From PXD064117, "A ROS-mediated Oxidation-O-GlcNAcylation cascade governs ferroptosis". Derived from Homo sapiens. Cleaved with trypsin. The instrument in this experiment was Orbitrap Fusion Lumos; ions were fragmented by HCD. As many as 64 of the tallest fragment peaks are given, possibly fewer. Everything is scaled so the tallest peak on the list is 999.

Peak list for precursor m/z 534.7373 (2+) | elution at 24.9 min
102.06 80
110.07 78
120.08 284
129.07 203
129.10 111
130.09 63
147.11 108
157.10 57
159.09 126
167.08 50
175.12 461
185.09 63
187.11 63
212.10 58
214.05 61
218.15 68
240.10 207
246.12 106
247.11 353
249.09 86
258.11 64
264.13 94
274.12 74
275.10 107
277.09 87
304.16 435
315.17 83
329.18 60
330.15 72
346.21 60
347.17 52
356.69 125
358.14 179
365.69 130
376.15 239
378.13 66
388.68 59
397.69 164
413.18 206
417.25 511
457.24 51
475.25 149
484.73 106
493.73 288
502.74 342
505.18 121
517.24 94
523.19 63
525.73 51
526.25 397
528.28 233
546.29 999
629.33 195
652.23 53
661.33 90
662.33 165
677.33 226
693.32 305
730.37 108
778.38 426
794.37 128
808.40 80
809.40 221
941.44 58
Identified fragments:
ion	m/z
y4+	546.29
y3+	417.25
y1+	175.12
y2+	304.16
a2+	247.11
p-CH4SO++	502.74
y5+	693.32
b3+	376.15
y4-H2O+	528.28
y5-CH4SO+	629.33
b3-H2O+	358.14
y6++	397.69
y6-CH4SO++	365.69
y6+	794.37
b4-H2O+	505.18
y6-CH4SO+	730.37
b2+	275.10
M(ox)E internal	277.09
TM(ox) internal	249.09
y5-CH4SO++	315.17
immonium E	102.06
TM(ox)E internal	378.13
b4+	523.19
y6-H2O++	388.68
b5+	652.23
y5++	347.17
p-H2O++	525.73
Top candidate: (pyro)-QYTM(ox)ELER
Reliability: 0.99
Formula: C45H69N11O17S | Monoisotopic mass: 1067.4594 Da | Matched intensity: 54% | Backbone bonds with an ion: 6 of 7 | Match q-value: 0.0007 | From protein: UDP-N-acetylglucosamine--peptide N-acetylglucosaminyltransferase 110 kDa subunit (OGT, O15294) | Position in protein: 1011-1018 | Species: Homo sapiens
Likely also present: EQFWEQAK, 2+, precursor 533.25. Ions: y1+ 147.11, y2+ 218.15, b2+ 258.11, y3+ 346.21, y4+ 475.25, y5+ 661.33, y6+ 808.40